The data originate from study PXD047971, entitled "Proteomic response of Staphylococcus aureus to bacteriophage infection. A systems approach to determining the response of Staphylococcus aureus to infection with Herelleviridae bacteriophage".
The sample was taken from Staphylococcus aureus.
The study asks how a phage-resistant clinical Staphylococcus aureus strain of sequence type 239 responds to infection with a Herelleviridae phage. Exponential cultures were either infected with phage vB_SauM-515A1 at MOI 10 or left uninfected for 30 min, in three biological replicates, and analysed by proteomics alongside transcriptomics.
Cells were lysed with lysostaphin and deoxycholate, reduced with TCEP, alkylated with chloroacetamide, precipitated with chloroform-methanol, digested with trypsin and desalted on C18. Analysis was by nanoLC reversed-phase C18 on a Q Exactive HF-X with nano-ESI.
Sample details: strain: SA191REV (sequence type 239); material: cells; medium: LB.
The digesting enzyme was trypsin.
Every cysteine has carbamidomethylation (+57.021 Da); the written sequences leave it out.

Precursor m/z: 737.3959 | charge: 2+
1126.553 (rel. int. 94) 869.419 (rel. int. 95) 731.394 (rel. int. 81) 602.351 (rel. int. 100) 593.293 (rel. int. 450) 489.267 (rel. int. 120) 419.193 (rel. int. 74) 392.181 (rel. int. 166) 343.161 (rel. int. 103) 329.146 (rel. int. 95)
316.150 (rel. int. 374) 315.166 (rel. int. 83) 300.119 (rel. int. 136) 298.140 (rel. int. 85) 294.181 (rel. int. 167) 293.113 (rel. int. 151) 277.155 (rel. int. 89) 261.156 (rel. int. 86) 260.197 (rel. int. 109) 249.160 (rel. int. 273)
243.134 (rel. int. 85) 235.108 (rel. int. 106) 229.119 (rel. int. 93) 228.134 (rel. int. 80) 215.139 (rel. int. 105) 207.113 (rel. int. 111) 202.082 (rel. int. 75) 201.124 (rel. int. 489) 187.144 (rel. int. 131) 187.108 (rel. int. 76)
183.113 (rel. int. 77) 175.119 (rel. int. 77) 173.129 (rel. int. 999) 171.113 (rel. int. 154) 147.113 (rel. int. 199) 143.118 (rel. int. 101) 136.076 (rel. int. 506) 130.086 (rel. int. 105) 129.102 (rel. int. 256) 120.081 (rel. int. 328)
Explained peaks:
  129.102 y(1)-H2O+
  130.086 y(1)-NH3+
  147.113 y(1)+
  173.129 a(2)+
  183.113 b(2)-H2O+
  201.124 b(2)+
  260.197 y(2)+
  298.140 b(3)-H2O+
  315.166 int. LSN
  316.150 b(3)+
  343.161 int. IND
  489.267 y(4)+
  602.351 y(5)+
  731.394 y(6)+
Likeliest peptide: TVDLSNLEINDIK, 0.99
Mods: none | Intensity explained: 45% | Order not fixed by the main ion series: T1-V2, L4-L7, N10-D11